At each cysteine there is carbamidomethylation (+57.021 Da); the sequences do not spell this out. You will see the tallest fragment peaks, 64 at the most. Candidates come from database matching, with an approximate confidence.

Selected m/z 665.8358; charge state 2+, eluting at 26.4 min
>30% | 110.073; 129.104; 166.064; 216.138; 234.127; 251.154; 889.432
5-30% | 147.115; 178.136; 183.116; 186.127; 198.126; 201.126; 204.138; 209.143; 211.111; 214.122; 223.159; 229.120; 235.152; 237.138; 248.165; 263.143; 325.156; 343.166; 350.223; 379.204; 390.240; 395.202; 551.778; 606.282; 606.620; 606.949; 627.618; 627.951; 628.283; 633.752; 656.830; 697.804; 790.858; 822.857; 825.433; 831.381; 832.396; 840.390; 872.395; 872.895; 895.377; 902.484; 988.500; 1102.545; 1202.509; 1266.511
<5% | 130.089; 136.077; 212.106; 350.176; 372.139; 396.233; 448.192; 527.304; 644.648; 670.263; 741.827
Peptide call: EVNVGSM[+15.9949]AHSVGK, probability 99%
Modified residues: oxidation on M7
Theoretical neutral mass: 1329.6347 Da
Mass error: +16.8 ppm
Intensity explained: 31%
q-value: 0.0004
Measured neutral mass: 1329.657 Da
Order taken from the database: E1-V2, G5-A8, S10-V11
Interpreted peaks:
129.104: y1-H2O
889.432: y9
110.073: H immonium
343.166: b3
325.156: b3-H2O
872.395: y9-NH3
201.126: a2
825.433: y9-CH4SO
204.138: y2
186.127: y2-H2O
551.778: y11++
147.115: y1
1102.545: y11
211.111: b2-H2O
390.240: y4
229.120: b2
656.830: precursor-H2O++
988.500: y10
527.304: y5
130.089: y1-NH3

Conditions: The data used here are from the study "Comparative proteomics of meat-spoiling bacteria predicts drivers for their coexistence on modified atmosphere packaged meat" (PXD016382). Experimental condition: material: bacterial cells; medium: meat simulation medium; time: exponential growth phase. Digest: trypsin. Tandem mass spectra were obtained on Q Exactive HF-X by means of HCD fragmentation.